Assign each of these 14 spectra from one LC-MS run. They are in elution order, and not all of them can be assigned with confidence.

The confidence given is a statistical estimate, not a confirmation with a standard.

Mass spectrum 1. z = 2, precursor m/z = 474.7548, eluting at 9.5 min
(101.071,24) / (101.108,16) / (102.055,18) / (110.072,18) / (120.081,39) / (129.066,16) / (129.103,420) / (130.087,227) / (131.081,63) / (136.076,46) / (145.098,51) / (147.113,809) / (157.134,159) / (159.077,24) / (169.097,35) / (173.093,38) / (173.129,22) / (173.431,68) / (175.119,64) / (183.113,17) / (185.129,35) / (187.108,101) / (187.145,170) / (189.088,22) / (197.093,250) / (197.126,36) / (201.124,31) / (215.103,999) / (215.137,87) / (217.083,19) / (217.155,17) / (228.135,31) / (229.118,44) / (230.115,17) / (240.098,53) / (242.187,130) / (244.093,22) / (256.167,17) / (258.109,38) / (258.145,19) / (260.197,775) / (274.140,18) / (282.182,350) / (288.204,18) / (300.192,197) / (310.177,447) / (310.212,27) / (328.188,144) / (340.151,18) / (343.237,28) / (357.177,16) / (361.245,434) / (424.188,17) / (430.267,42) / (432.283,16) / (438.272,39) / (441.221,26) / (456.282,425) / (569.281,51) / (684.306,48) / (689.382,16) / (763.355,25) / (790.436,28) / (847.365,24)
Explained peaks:
ion	m/z
y1 +K	147.113
y2 +L	260.197
y6	689.382
y7 +T	790.436
b2 +SA	159.077
y1-H2O	129.103
y1-NH3	130.087
y2-H2O	242.187
y4-NH3^2+	215.137
a2	131.081
int. SVL-H2O	282.182
int. SVL	300.192
imm. K	101.108
imm. E	102.055
Match: SATNESVLK
Estimated probability: 0.95
Elemental formula: C39H69N11O16
Cleavage: one end was not made by the enzyme

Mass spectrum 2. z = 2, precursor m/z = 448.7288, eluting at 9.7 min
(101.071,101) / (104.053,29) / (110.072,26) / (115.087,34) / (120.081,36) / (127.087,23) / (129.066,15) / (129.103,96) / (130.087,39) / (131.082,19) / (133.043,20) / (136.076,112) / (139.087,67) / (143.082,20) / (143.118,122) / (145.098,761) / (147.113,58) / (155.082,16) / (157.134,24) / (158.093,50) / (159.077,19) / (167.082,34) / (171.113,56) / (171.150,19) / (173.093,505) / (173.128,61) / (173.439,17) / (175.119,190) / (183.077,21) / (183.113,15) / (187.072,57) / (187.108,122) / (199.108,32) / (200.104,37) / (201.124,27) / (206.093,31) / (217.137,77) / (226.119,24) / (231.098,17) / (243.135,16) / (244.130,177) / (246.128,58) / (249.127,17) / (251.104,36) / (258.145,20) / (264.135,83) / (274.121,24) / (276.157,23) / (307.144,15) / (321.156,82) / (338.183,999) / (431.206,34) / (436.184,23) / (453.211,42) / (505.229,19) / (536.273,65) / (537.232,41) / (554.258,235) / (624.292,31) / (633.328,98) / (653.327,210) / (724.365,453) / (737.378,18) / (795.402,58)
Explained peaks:
ion	m/z
y1 +R	175.119
y2 +Y	338.183
y3 +D	453.211
y4 +T	554.258
y5 +V	653.327
y6 +A	724.365
y7 +A	795.402
b2 +TA	173.093
b3 +A	244.130
y1-NH3	158.093
y2-NH3	321.156
y3-NH3	436.184
y4-NH3	537.232
b2-H2O	155.082
b3-H2O	226.119
a2	145.098
int. AA-CO	115.087
int. AA	143.082
int. AV-CO	143.118
int. AV	171.113
int. VT-CO	173.128
int. VT-H2O	183.113
int. VT	201.124
imm. Y	136.076
Match: TAAVTDYR
Estimated probability: 0.90
Elemental formula: C38H61N11O14

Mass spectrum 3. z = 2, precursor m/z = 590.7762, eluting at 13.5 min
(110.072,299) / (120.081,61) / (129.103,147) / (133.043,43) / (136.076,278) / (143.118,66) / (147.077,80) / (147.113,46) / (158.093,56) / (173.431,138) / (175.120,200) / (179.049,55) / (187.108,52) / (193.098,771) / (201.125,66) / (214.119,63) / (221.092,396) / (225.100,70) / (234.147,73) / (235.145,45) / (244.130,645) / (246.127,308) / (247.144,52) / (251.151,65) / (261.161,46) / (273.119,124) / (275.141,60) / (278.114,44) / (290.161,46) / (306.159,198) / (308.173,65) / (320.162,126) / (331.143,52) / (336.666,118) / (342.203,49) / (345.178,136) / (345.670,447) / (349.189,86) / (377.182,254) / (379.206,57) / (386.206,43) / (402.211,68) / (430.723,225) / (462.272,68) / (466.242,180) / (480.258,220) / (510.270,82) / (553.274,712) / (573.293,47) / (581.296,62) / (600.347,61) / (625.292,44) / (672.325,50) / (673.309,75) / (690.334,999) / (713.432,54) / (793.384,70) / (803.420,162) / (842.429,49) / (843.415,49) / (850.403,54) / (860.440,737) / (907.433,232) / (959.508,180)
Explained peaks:
ion	m/z
y1 +R	175.120
y4 +TYA	510.270
y5 +D	625.292
y7 +PA	793.384
y8 +G	850.403
y9 +G	907.433
b3 +C[Carbamidomethyl]LG	331.143
y1-NH3	158.093
a1	133.043
a2	246.127
imm. Y	136.076
Match: C[Carbamidomethyl]LGGPADTYAR
Estimated probability: 0.90
Elemental formula: C49H77N15O17S
Cleavage: one end was not made by the enzyme

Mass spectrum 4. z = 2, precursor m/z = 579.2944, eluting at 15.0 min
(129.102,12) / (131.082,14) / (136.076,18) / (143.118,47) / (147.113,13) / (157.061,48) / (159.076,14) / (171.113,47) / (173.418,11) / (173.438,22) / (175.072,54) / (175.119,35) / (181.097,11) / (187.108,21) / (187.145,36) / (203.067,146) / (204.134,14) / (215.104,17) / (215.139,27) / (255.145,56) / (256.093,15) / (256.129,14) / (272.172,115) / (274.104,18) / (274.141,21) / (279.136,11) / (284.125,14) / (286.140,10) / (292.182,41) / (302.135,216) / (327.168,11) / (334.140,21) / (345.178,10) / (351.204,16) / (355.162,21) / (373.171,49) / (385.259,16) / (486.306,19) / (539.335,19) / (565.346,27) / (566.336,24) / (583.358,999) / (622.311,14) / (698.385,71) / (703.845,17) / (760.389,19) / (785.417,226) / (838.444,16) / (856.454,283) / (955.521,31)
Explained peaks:
ion	m/z
y1 +R	175.119
y2 +P	272.172
y3 +L	385.259
y4 +T	486.306
y5 +P	583.358
y5^2+	292.182
y6 +D	698.385
y7 +S	785.417
y8 +A	856.454
y9 +V	955.521
b2 +SD	203.067
b3 +V	302.135
b4 +A	373.171
y2-NH3	255.145
y5-H2O	565.346
y5-NH3	566.336
y8-H2O	838.444
b3-H2O	284.125
b4-H2O	355.162
a2	175.072
a3	274.141
a4	345.178
int. AS-CO	131.082
int. VA-CO	143.118
int. AS	159.076
int. VA	171.113
int. DV-CO	187.108
int. TL-CO	187.145
int. DV	215.104
int. TL	215.139
int. ASD-H2O	256.093
int. ASD	274.104
int. DVA	286.140
Match: SDVASDPTLPR
Estimated probability: 0.99
Elemental formula: C48H80N14O19
Cleavage: one end was not made by the enzyme

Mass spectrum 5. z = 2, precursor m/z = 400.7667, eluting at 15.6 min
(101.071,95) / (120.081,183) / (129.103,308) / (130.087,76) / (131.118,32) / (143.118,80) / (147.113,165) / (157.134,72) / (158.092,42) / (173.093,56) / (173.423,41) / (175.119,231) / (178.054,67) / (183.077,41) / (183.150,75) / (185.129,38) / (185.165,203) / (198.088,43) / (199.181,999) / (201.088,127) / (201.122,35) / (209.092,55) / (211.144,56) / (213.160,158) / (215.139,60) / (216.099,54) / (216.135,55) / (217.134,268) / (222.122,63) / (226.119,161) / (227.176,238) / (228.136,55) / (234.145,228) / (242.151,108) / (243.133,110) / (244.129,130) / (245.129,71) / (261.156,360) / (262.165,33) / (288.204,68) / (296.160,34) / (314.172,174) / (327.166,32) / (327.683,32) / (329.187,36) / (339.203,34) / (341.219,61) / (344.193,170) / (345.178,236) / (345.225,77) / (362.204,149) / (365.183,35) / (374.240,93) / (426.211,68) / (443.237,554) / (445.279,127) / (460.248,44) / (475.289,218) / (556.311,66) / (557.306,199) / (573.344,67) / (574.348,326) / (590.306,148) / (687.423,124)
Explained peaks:
ion	m/z
y1 +K	147.113
y2 +S	234.145
y3 +Q	362.204
y4 +L	475.289
b2 +IL	227.176
y1-H2O	129.103
y1-NH3	130.087
y2-H2O	216.135
y3-H2O	344.193
y3-NH3	345.178
a2	199.181
int. VLQ	341.219
imm. Q	101.071
Match: ILVLQSK
Estimated probability: 0.99
Elemental formula: C37H69N9O10
Cleavage: one end was not made by the enzyme

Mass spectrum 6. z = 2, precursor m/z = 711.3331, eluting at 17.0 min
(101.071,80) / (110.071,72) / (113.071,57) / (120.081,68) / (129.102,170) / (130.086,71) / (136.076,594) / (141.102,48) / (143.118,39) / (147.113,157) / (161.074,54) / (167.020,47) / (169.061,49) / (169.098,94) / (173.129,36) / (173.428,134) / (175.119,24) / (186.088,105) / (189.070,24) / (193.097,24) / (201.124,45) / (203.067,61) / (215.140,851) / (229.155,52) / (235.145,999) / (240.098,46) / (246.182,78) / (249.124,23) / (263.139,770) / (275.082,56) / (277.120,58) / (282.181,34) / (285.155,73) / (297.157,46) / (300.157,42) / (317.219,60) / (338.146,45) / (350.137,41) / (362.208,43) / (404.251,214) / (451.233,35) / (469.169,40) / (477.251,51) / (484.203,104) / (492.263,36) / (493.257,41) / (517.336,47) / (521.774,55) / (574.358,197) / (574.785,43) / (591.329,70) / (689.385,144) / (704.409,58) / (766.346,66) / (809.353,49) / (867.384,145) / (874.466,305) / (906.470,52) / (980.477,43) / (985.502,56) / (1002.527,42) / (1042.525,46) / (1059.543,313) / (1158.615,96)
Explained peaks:
ion	m/z
y1 +K	147.113
y4 +LGC[Carbamidomethyl]	477.251
y7 +SSD	766.346
y8 +T	867.384
y9 +I	980.477
y11^2+ +PA	574.785
b2 +SD	203.067
y1-H2O	129.102
y1-NH3	130.086
Match: SDAPAITSSDLGC[Carbamidomethyl]K
Estimated probability: 0.90
Elemental formula: C57H96N16O24S
Cleavage: one end was not made by the enzyme

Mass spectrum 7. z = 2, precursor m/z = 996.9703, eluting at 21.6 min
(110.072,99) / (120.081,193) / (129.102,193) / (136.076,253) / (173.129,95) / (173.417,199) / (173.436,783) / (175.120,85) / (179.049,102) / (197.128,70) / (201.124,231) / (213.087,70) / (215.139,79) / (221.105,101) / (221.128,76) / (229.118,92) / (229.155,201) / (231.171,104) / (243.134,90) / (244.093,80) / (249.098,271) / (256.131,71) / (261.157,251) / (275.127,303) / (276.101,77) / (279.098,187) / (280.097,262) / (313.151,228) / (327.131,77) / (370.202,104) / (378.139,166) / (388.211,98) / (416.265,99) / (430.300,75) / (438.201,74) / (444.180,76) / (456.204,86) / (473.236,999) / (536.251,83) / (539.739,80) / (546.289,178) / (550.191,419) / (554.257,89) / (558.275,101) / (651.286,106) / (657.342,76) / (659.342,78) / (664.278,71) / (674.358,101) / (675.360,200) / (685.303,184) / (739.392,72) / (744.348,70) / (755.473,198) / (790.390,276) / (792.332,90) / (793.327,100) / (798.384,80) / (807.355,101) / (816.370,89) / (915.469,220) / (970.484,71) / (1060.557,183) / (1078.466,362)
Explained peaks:
ion	m/z
y2 +LV	231.171
y7	674.358
y10 +PSG	915.469
b2 +HH	275.127
b3 +I	388.211
b6 +STV	675.360
b7 +D	790.390
b9 +C[Carbamidomethyl]Q	1078.466
b9^2+	539.739
b14^2+	744.348
b16^2+ +SG	816.370
b3-H2O	370.202
b5-H2O	558.275
b6-H2O	657.342
b12-H2O^2+	651.286
b16-H2O^2+	807.355
int. PAS	256.131
int. SGM	276.101
int. QPS	313.151
imm. H	110.072
Match: HHISTVDC[Carbamidomethyl]QPSGPASGMLV
Estimated probability: 0.99
Elemental formula: C83H133N25O28S2
Cleavage: one end was not made by the enzyme

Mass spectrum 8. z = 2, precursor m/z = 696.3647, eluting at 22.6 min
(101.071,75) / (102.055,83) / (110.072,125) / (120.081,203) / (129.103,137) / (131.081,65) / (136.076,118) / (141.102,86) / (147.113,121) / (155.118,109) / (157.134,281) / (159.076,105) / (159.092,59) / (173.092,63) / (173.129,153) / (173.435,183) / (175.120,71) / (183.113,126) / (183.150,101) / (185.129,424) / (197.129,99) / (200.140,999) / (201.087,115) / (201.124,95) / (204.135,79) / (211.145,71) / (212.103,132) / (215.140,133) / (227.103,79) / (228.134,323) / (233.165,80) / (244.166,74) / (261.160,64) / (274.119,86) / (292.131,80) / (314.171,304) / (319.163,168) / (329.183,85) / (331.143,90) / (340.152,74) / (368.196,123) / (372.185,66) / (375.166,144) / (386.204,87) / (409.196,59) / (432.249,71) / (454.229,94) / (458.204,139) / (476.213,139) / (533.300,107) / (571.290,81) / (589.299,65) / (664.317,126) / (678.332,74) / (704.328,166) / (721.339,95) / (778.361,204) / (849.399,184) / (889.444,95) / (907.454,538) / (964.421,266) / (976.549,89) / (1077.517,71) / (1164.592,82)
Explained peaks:
ion	m/z
y1 +K	147.113
y2 +G	204.135
y3 +N[Deamidated]	319.163
y4 +I	432.249
y5 +T	533.300
y8 +PNY	907.454
y8^2+	454.229
y11 +TGV	1164.592
b2 +NI	228.134
b3 +T	329.183
b4 +G	386.204
y1-H2O	129.103
y8-H2O	889.444
b4-H2O	368.196
a2	200.140
int. PNY	375.166
int. PNYT	476.213
int. PNYTI	589.299
int. PNYTIN[Deamidated]	704.328
imm. Y	136.076
Match: NITGVPNYTIN[Deamidated]GK
Estimated probability: 0.99
Elemental formula: C61H98N16O21

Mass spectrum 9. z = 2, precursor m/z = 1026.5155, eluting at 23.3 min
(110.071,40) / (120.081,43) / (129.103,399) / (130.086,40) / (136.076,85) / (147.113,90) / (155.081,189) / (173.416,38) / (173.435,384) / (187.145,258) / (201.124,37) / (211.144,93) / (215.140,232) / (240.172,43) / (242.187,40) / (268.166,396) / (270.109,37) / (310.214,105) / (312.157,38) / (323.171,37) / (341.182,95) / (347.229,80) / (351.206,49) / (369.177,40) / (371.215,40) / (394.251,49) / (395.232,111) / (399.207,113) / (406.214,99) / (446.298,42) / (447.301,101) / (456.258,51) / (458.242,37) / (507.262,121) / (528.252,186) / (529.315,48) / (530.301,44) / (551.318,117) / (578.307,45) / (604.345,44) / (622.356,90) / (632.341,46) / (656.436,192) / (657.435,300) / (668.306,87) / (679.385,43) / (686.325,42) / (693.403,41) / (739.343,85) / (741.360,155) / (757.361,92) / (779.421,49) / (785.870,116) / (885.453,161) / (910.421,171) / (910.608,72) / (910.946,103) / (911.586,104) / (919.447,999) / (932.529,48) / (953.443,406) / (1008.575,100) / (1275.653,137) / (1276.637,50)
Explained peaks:
ion	m/z
y1 +K	147.113
y3 +C[Carbamidomethyl]V	406.214
y4 +T	507.262
y6 +YA	741.360
y8 +PD	953.443
y14^2+	785.870
y17^2+ +PGL	919.447
b2 +TI	215.140
y1-H2O	129.103
y1-NH3	130.086
b4-H2O	351.206
a2	187.145
int. IPG	268.166
int. KPD	341.182
int. PGLM	399.207
int. PGLME	528.252
imm. Y	136.076
Match: TIPGLMEGTAKPDYATC[Carbamidomethyl]VK
Estimated probability: 0.90
Elemental formula: C89H146N22O29S2
Cleavage: one end was not made by the enzyme

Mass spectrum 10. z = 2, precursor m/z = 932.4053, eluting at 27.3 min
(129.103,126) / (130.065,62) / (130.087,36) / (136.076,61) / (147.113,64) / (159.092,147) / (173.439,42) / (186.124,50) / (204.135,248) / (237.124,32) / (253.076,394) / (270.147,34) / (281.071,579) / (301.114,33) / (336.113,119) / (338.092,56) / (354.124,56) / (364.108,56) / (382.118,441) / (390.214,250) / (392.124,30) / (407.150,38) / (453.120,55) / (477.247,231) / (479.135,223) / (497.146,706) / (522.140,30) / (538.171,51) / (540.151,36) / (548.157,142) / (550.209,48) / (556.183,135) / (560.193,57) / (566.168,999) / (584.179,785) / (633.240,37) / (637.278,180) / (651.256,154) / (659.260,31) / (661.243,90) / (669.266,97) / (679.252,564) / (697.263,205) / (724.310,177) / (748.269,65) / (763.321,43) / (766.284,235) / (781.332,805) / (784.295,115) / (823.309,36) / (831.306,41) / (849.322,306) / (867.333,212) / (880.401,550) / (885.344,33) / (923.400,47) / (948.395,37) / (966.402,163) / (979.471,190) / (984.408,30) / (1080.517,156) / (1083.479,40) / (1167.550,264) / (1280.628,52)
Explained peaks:
ion	m/z
y1 +K	147.113
y2 +G	204.135
y3 +W	390.214
y4 +S	477.247
y5 +C[Carbamidomethyl]	637.278
y6 +S	724.310
y7 +G	781.332
y8 +V	880.401
y9 +V	979.471
y10 +T	1080.517
y11 +S	1167.550
y12 +L	1280.628
b2 +C[Pyro-carbamidomethyl]H	281.071
b3 +T	382.118
b4 +D	497.146
b5 +S	584.179
b6 +L	697.263
b7 +S	784.295
b8 +T	885.344
b9 +V	984.408
b10 +V	1083.479
y1-H2O	129.103
y1-NH3	130.087
y2-H2O	186.124
y7-H2O	763.321
b3-H2O	364.108
b4-H2O	479.135
b5-H2O	566.168
b6-H2O	679.252
b7-H2O	766.284
b8-H2O	867.333
b9-H2O	966.402
a2	253.076
a3	354.124
a5	556.183
a6	669.266
prec-H2O^2+	923.400
int. GSC[Carbamidomethyl]S	392.124
imm. W	159.092
Match: C[Pyro-carbamidomethyl]HTDSLSTVVGSC[Carbamidomethyl]SWGK
Estimated probability: 0.75

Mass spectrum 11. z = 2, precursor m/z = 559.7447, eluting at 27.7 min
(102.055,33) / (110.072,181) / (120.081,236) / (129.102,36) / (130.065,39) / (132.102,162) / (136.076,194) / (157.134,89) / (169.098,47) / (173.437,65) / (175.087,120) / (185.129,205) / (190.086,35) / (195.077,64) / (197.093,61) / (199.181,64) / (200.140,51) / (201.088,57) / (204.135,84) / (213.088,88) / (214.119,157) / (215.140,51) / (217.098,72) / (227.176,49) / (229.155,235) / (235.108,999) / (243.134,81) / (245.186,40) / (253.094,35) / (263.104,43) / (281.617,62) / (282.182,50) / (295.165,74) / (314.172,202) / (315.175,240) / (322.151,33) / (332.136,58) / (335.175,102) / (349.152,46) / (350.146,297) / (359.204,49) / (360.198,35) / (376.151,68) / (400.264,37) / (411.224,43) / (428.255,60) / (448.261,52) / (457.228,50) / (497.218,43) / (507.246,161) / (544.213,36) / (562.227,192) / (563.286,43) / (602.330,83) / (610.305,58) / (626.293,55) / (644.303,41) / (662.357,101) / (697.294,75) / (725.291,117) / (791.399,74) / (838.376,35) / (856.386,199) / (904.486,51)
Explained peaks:
ion	m/z
y1 +L	132.102
y2 +Y	295.165
y4 +PD	507.246
y5 +H	644.303
y7 +PD	856.386
b2 +DF	263.104
y5-H2O	626.293
y7-H2O	838.376
a2	235.108
int. PDH	350.146
int. PDY	376.151
int. FPDH	497.218
int. PDHPD	562.227
int. PDHPDY	725.291
imm. H	110.072
imm. F	120.081
imm. Y	136.076
Match: DFPDHPDYL
Estimated probability: 0.70

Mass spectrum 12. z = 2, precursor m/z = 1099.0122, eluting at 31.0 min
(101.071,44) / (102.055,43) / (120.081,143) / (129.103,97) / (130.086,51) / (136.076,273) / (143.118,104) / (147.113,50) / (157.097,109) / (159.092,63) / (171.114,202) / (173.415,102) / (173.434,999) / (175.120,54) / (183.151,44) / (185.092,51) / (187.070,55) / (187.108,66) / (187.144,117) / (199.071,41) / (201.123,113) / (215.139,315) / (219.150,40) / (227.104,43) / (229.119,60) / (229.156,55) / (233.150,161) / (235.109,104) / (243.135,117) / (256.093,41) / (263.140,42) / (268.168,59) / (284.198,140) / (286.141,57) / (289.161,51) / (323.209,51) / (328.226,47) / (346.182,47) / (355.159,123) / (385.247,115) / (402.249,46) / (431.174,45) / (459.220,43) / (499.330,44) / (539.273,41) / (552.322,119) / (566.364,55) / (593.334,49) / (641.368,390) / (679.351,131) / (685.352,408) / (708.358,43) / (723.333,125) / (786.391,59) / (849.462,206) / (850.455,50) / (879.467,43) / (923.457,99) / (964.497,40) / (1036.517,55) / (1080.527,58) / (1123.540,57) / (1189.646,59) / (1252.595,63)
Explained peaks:
ion	m/z
y1 +R	175.120
y2 +N	289.161
y3 +L	402.249
y5 +NY	679.351
y7 +TV	879.467
y9 +DE	1123.540
y10 +E	1252.595
b2 +VG	157.097
b3 +E	286.141
b4-H2O	355.159
a2	129.103
imm. E	102.055
imm. Y	136.076
Match: VGESVDVC[Carbamidomethyl]VEDETVNYLNR
Estimated probability: 0.95
Elemental formula: C91H145N25O36S
Cleavage: one end was not made by the enzyme

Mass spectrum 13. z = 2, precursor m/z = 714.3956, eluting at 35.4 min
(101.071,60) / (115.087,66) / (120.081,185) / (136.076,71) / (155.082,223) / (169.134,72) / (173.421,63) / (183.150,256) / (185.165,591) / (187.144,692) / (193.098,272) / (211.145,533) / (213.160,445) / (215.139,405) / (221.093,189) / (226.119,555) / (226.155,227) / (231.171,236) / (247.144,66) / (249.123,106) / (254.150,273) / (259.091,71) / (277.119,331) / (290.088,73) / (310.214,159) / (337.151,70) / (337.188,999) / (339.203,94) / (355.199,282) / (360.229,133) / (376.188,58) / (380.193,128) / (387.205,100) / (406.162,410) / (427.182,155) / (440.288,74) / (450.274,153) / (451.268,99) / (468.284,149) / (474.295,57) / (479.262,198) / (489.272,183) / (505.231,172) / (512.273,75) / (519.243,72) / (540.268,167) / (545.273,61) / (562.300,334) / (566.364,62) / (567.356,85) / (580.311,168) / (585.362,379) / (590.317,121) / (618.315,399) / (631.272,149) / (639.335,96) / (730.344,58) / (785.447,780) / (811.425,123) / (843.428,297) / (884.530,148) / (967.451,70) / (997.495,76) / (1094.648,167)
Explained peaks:
ion	m/z
y2 +IV	231.171
y6	585.362
b2 +IV	213.160
b3 +F	360.229
b4 +E	489.272
b5 +E	618.315
b7 +PQ	843.428
b9 +PG	997.495
y6-H2O	567.356
a2	185.165
a5	590.317
int. PGV	254.150
int. PGVT	355.199
int. VFE	376.188
int. PQPG	380.193
int. FEE	406.162
int. PGVTI	468.284
int. PQPGV	479.262
int. VFEE	505.231
int. PQPGVT	580.311
imm. Q	101.071
imm. F	120.081
Match: IVFEEPQPGVTIV
Estimated probability: 0.99
Elemental formula: C67H106N14O20
Cleavage: one end was not made by the enzyme

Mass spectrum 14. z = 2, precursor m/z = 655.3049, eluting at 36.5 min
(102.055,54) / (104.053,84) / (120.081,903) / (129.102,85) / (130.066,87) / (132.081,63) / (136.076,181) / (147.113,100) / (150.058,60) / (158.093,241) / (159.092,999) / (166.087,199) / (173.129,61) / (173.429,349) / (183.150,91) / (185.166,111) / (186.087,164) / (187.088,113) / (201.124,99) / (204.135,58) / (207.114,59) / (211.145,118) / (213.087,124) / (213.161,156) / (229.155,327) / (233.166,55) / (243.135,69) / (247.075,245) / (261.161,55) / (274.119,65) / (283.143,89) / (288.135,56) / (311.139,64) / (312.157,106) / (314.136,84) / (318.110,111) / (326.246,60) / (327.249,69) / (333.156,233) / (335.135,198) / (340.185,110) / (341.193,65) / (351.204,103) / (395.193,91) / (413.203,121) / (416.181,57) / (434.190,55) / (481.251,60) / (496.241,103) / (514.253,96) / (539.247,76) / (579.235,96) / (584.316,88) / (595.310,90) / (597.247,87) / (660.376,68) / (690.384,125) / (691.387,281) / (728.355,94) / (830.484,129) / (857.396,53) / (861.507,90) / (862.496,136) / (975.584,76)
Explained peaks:
ion	m/z
y1 +F	166.087
b3 +TPD	314.136
b4 +V	413.203
b5 +T	514.253
b7 +VD	728.355
b8 +E	857.396
b4-H2O	395.193
b5-H2O	496.241
b6-H2O	595.310
int. PDV	312.157
imm. E	102.055
imm. F	120.081
imm. W	159.092
Match: TPDVTVDETWF
Estimated probability: 0.85
Elemental formula: C60H84N12O21
Cleavage: one end was not made by the enzyme

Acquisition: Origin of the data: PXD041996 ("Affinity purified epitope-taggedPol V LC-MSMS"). Sampled organism(s): Arabidopsis thaliana. Sample details: strain: T87 cell line; material: cultured cells; genotype: stably expressing 3xFLAG-10xHis-NRPE1 and GFP; extract: anti-FLAG affinity purified Pol V complex; medium: JPL3 medium. Cleaved with trypsin. Tandem mass spectra were obtained on Q Exactive by means of HCD fragmentation.